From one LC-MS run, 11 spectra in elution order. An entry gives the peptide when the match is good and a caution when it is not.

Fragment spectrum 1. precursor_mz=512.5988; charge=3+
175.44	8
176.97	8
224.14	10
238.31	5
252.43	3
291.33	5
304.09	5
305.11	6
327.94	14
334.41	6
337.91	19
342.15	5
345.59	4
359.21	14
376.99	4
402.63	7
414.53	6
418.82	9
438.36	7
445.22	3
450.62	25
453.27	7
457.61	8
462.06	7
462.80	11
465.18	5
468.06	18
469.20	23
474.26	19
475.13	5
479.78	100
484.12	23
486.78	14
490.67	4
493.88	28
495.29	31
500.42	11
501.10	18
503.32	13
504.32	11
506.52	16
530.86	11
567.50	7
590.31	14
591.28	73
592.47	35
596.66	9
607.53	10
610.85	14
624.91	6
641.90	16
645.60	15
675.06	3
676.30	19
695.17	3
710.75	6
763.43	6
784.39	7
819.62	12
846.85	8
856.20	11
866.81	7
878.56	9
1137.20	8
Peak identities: 474.26 (y4+) | 359.21 (y6++) | 590.31 (y10++) | 591.28 (b5+) | 345.59 (b6++) | 468.06 (b8++) | 596.66 (b10++) | 624.91 (b11++) | 503.32 (b4-NH3+) | 475.13 (y4+ isotope) | 592.47 (b5+ isotope)
Best match: AREYAVEDKEGIR (secure)
Calculated monoisotopic mass: 1534.7740 Da; Taxon: Trichococcus patagoniensis; Neutral mass: 1534.775 Da; Order not shown by the fragments: A1-E3, Y4-A5, I12-R13

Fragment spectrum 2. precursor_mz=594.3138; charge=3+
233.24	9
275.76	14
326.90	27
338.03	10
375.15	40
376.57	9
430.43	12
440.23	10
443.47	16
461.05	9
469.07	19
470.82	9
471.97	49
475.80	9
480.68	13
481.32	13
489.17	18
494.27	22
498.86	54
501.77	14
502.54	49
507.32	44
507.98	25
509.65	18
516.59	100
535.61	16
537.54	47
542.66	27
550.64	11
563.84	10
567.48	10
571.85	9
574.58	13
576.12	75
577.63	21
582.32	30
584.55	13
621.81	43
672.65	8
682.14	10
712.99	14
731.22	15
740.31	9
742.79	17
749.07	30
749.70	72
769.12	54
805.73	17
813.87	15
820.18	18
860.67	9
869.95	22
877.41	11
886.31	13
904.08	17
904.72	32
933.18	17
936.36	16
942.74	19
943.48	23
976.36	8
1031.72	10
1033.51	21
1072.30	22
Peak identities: 326.90 (y5++) | 749.70 (y6+) | 489.17 (y9++) | 502.54 (y14+++) | 805.73 (b7+) | 904.72 (b8+) | 481.32 (b9++)
Best match: EFKVEATVGAPQVSYR (probable)
Calculated monoisotopic mass: 1779.9155 Da; Taxon: Trichococcus patagoniensis; Neutral mass: 1779.920 Da; Order not shown by the fragments: E1-F2, K3-T7, Q12-R16

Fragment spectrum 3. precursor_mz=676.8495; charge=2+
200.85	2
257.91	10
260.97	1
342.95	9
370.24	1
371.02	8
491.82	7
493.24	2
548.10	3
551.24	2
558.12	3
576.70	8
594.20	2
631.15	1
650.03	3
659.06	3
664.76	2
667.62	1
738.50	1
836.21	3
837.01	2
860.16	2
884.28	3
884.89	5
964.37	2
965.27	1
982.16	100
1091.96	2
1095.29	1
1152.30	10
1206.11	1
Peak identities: 260.97 (y2+) | 982.16 (y8+) | 491.82 (y8++) | 548.10 (y9++) | 1152.30 (y10+) | 576.70 (y10++) | 200.85 (b2+) | 257.91 (b3+) | 371.02 (b4+) | 631.15 (b6+) | 342.95 (a4+)
Best match: SLGLPYQTTMNK (secure)
Calculated monoisotopic mass: 1351.6806 Da; Taxon: Trichococcus patagoniensis; Neutral mass: 1351.684 Da; Order not shown by the fragments: S1-L2, P5-Y6, Q7-M10, N11-K12

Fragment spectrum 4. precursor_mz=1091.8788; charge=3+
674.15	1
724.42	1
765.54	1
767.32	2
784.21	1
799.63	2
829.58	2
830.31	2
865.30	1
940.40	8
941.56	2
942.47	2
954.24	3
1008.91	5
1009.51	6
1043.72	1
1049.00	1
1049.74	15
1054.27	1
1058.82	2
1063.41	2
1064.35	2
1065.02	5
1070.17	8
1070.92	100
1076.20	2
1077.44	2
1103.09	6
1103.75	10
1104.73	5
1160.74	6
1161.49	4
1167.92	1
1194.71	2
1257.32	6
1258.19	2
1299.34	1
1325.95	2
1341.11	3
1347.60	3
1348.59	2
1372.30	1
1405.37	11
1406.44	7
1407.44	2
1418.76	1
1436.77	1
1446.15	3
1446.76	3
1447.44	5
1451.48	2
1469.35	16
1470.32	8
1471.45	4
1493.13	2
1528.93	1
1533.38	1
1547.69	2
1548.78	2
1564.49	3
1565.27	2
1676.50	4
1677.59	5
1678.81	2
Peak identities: 954.24 (y8+) | 1257.32 (y11+) | 1469.35 (y13+) | 940.40 (b9+) | 1103.75 (b10+) | 1347.60 (b12+) | 1446.76 (b13+) | 1008.91 (b18++) | 1103.09 (b20++) | 1160.74 (b21++) | 1451.48 (y13-H2O+) | 941.56 (b9+ isotope) | 1104.73 (b10+ isotope) | 1258.19 (y11+ isotope) | 1348.59 (b12+ isotope) | 1470.32 (y13+ isotope)
Best match: RGLALSWGVYPFVTEKPDSTDEM[+15.9949]M[+15.9949]ELAAK (probable)
Calculated monoisotopic mass: 3272.5734 Da; Taxon: Trichococcus patagoniensis; Neutral mass: 3272.615 Da; Order not shown by the fragments: R1-V9, P11-F12, T14-K16, P17-D18, S19-T20, E22-K29

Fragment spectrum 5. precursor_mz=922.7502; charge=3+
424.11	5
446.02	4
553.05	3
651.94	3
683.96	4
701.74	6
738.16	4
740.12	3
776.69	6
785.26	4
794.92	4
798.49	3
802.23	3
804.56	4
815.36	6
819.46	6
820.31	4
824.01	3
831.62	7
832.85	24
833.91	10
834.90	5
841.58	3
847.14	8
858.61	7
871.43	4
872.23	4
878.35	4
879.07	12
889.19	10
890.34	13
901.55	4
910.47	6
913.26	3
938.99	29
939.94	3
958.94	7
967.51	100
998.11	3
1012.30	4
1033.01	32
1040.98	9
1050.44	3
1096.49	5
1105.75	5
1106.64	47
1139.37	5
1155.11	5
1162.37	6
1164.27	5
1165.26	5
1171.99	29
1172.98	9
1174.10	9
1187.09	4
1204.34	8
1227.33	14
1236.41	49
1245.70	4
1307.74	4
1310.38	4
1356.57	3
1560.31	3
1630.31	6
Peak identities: 938.99 (y18++) | 967.51 (y19++) | 1033.01 (y20++) | 1106.64 (y21++) | 1171.99 (y22++) | 1236.41 (y23++) | 879.07 (y24+++) | 424.11 (b3+) | 890.34 (b7+) | 815.36 (b6-H2O+)
Best match: MYEMFMGPLDASSTWSEGGIEGSRK (probable)
Calculated monoisotopic mass: 2765.2135 Da; Taxon: Trichococcus patagoniensis; Neutral mass: 2765.229 Da; Order not shown by the fragments: P8-K25

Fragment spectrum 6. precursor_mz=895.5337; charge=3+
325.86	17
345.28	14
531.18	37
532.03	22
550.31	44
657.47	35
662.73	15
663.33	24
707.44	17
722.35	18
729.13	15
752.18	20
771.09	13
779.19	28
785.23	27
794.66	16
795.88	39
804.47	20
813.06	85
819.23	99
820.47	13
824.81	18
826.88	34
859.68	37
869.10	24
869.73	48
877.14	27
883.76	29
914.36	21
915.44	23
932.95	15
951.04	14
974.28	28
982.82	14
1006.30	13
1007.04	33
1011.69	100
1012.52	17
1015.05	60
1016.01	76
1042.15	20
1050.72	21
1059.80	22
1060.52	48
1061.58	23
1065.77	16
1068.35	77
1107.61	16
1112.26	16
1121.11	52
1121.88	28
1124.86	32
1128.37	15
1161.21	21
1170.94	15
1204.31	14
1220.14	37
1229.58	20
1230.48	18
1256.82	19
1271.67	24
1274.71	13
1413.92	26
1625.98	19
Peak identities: 345.28 (y3+) | 785.23 (y7+) | 914.36 (y8+) | 1128.37 (y10+) | 1229.58 (y11+) | 707.44 (y13++) | 813.06 (y15++) | 869.73 (y16++) | 982.82 (y18++) | 1011.69 (y19++) | 1068.35 (y20++) | 1124.86 (y21++) | 795.88 (y22+++) | 824.81 (y23+++) | 550.31 (b5+) | 663.33 (b6+) | 819.23 (b8+) | 1060.52 (b10+) | 531.18 (b10++) | 1271.67 (b12+) | 779.19 (b15++) | 951.04 (b18++) | 1015.05 (b19++) | 1121.11 (b21++) | 1170.94 (b22++) | 1220.14 (b23++) | 877.14 (b17-H2O++) | 1112.26 (b21-H2O++) | 1061.58 (b10+ isotope) | 1230.48 (y11+ isotope)
Best match: VLSHLLGVKIPNPSTITEEVIVVAR (secure)
Calculated monoisotopic mass: 2683.5636 Da; Taxon: Trichococcus patagoniensis; Neutral mass: 2683.579 Da; Order not shown by the fragments: V1-L2, P11-N12, P13-S14, I16-T17, V20-I21, A24-R25

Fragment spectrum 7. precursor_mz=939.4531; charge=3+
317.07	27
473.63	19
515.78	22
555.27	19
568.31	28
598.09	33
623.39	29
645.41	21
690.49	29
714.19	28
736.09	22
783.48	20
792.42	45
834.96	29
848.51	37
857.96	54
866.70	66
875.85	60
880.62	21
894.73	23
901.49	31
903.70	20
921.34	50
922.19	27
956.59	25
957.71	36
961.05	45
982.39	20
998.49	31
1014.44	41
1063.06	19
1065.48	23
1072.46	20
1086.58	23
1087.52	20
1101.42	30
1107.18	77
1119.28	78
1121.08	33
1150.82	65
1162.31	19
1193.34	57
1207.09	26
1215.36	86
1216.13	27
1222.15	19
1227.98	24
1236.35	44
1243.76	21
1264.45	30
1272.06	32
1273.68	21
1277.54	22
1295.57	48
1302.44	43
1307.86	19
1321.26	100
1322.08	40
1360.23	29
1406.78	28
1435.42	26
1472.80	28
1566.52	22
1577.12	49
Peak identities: 645.41 (y5+) | 1150.82 (b19++) | 1215.36 (b20++) | 848.51 (y21+++ or b14-H2O++) | 956.59 (b16-H2O++ or y8-H2O+) | 1086.58 (b18++ or y9-NH3+) | 1272.06 (b21++ or y21++)
Best match: WSEMVQHAM[+15.9949]NLLQEESELEEIVR (uncertain); alternatively WSEM[+15.9949]VQHAMNLLQEESELEEIVR (uncertain)
Taxon: Trichococcus patagoniensis; Neutral mass: 2815.337 Da

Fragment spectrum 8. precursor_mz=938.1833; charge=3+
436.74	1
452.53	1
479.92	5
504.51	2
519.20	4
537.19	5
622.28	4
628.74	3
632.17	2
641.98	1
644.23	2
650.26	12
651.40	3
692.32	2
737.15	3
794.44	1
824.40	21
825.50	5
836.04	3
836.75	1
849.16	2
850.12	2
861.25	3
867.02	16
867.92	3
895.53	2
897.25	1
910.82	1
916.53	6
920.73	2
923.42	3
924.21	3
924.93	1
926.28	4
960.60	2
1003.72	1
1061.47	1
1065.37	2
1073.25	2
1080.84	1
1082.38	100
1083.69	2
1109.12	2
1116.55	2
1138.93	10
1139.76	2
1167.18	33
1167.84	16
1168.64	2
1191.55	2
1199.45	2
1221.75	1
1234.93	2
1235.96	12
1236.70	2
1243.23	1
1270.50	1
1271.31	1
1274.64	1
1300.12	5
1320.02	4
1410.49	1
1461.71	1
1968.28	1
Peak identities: 1116.55 (y10+) | 737.15 (y13++) | 1082.38 (y19++) | 1138.93 (y20++) | 1167.18 (y21++) | 1235.96 (y22++) | 824.40 (y22+++) | 1300.12 (y24++) | 867.02 (y24+++) | 537.19 (b6+) | 650.26 (b7+) | 849.16 (b16++) | 1234.93 (b23++) | 1320.02 (b25++) | 519.20 (b6-H2O+) | 622.28 (a7+) | 651.40 (b7+ isotope)
Best match: TLGAHGIPAFVFESLRPTPELSFAVR (secure)
Calculated monoisotopic mass: 2811.5072 Da; Taxon: Trichococcus patagoniensis; Neutral mass: 2811.528 Da; Order not shown by the fragments: T1-L2, G3-A4, P8-E13, S14-R16, P17-F23, A24-V25

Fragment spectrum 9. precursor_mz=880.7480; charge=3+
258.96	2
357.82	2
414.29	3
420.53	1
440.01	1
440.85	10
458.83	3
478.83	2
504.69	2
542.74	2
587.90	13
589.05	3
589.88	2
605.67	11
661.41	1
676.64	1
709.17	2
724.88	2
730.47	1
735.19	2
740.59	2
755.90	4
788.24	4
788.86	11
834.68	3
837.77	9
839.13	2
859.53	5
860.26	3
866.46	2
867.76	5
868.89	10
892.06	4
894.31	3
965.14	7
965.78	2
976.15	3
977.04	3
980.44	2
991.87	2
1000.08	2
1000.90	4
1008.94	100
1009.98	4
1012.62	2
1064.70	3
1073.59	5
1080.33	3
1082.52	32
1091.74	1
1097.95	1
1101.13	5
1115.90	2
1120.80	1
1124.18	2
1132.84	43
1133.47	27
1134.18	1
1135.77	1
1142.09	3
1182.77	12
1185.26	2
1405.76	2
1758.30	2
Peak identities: 1405.76 (y12+) | 834.68 (y14++) | 892.06 (y15++) | 1008.94 (y17++) | 1082.52 (y18++) | 1132.84 (y19++) | 755.90 (y19+++) | 1182.77 (y20++) | 788.86 (y20+++) | 837.77 (y21+++) | 1073.59 (y18-H2O++) | 1124.18 (y19-H2O++)
Best match: EM[+15.9949]VTFSM[+15.9949]DDFLAEVQSEIKNFK (probable)
Calculated monoisotopic mass: 2639.2135 Da; Taxon: Trichococcus patagoniensis; Neutral mass: 2639.222 Da; Order not shown by the fragments: S6-M7, D9-F10, L11-K22

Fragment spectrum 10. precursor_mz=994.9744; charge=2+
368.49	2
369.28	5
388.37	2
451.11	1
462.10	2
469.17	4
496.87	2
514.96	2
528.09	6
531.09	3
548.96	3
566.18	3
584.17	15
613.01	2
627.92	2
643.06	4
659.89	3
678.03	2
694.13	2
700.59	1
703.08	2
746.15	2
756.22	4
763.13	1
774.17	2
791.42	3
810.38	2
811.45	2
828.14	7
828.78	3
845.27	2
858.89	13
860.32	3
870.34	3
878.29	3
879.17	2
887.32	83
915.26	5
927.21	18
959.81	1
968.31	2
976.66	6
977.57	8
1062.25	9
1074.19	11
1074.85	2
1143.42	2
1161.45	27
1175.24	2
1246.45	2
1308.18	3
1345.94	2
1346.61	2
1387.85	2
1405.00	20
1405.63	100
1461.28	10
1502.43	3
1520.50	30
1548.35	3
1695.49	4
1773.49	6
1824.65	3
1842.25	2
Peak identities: 528.09 (y4+) | 643.06 (y5+) | 756.22 (y6+) | 870.34 (y7+) | 927.21 (y8+) | 1074.19 (y9+) | 1161.45 (y10+) | 1405.63 (y12+) | 703.08 (y12++) | 1520.50 (y13+) | 858.89 (y15++) | 1773.49 (y16+) | 887.32 (y16++) | 469.17 (b5+) | 584.17 (b6+) | 828.14 (b8+) | 915.26 (b9+) | 1062.25 (b10+) | 1461.28 (b14+) | 1548.35 (b15+) | 1695.49 (b16+) | 1143.42 (y10-H2O+) | 1502.43 (y13-H2O+) | 878.29 (y16-H2O++) | 566.18 (b6-H2O+) | 1824.65 (b17-H2O+)
Best match: SQGPVDPFSFGNLDSFFK (secure)
Calculated monoisotopic mass: 1987.9316 Da; Taxon: Trichococcus patagoniensis; Neutral mass: 1987.934 Da; Order not shown by the fragments: S1-Q2, P4-V5, P7-F8, F17-K18

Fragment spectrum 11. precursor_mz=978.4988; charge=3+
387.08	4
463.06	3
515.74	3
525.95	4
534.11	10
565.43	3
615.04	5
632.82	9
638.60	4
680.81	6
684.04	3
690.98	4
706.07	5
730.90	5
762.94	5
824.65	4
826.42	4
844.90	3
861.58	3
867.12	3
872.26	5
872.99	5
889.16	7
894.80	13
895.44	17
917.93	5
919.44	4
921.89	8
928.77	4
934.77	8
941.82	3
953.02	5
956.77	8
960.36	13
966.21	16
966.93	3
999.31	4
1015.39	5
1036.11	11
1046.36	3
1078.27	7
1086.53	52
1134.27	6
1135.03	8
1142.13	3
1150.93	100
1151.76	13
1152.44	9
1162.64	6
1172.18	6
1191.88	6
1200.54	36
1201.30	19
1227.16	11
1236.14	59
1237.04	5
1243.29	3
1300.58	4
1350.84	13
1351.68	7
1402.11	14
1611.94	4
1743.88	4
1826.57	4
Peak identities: 826.42 (y7+) | 1743.88 (y16+) | 921.89 (y17++) | 1036.11 (y19++) | 1086.53 (y20++) | 1150.93 (y21++) | 1200.54 (y22++) | 1236.14 (y23++) | 824.65 (y23+++) | 1300.58 (y24++) | 1402.11 (y26++) | 934.77 (y26+++) | 463.06 (b4+) | 534.11 (b5+) | 1142.13 (y21-H2O++) | 1227.16 (y23-H2O++) | 960.36 (b9-H2O+)
Best match: MTTEAVETDLVFAGLIGMIDPERPEAK (secure)
Calculated monoisotopic mass: 2932.4562 Da; Taxon: Trichococcus patagoniensis; Neutral mass: 2932.475 Da; Order not shown by the fragments: D9-L10, F12-D20, P21-K27

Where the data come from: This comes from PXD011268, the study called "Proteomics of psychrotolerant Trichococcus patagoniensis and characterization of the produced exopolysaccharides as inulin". The sample was sourced from Trichococcus patagoniensis. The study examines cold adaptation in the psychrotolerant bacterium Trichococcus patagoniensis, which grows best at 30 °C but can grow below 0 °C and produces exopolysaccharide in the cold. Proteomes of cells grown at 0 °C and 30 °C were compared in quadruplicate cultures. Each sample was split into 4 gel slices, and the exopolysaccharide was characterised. Experimental condition: strain: DSM 18806T; material: cells; treatment: growth at 30 °C; extract: French press lysate, in-gel tryptic digest; fraction: gel slice a. The sample was digested using trypsin. Run on LTQ Orbitrap, fragmented with CID. Fragment tolerance: 0.5 m/z.